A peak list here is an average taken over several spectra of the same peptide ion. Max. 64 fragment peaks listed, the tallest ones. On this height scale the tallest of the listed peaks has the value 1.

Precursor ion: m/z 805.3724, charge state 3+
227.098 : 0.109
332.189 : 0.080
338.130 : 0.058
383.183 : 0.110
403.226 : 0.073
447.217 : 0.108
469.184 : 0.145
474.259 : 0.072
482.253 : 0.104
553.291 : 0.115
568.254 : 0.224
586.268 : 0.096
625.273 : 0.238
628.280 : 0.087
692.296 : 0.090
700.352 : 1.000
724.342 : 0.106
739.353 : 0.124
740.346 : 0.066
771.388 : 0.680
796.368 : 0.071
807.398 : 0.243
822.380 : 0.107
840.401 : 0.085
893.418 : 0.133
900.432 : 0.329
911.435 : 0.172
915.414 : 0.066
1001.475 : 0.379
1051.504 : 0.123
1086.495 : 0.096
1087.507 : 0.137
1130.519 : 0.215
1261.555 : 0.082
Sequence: (ac)-AEPEVGVAADTAMETEAPEAAGQK
Reliability: 99%
Alternative assignments: -
Calculated mass: 2413.0955 Da | Share of listed intensity explained: 70% | Cleavages seen: 14 of 23
Assignments: 227.098 int EP; 332.189 y3+; 383.183 int PEVG; 403.226 y4+; 469.184 b4+; 474.259 y5+; 482.253 int PEVGV; 553.291 int PEVGVA; 568.254 b5+; 625.273 b6+; 700.352 y7+; 724.342 b7+; 771.388 y8+; 900.432 y9+; 1001.475 y10+; 1086.495 y22++; 1130.519 y11+; 1261.555 y12+

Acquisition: The sample comes from Zea mays. MS2 fragmentation method: CID.